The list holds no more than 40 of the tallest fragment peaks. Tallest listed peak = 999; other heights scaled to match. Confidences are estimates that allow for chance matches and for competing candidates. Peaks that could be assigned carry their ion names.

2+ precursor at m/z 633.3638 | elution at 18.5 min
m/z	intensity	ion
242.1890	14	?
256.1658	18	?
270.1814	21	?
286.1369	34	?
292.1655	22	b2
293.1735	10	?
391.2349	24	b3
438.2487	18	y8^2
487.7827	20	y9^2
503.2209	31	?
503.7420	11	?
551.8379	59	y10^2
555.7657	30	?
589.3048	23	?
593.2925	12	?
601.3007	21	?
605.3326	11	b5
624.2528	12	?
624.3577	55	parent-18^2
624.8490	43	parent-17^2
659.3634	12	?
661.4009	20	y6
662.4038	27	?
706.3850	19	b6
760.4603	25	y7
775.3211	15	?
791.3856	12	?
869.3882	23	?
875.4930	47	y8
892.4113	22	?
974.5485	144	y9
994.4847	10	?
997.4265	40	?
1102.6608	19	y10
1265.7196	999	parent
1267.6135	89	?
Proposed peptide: YKVDVTLSGKR
Confidence in the match: 99%
Close rivals: none
Monoisotopic mass: 1264.7139 Da; Cleavages seen: 6 of 10; Measured neutral mass: 1264.713 Da; Residues whose order the peaks leave open: L7-R11

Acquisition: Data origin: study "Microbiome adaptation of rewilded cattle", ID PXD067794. The sample was taken from Bos taurus. Conditions of this sample: material: feces; setting: rewilded free-ranging herd, forest and coastal foraging; extract: microbial cell protein, in-gel tryptic digest. The digesting enzyme was trypsin. Source instrument: timsTOF Pro.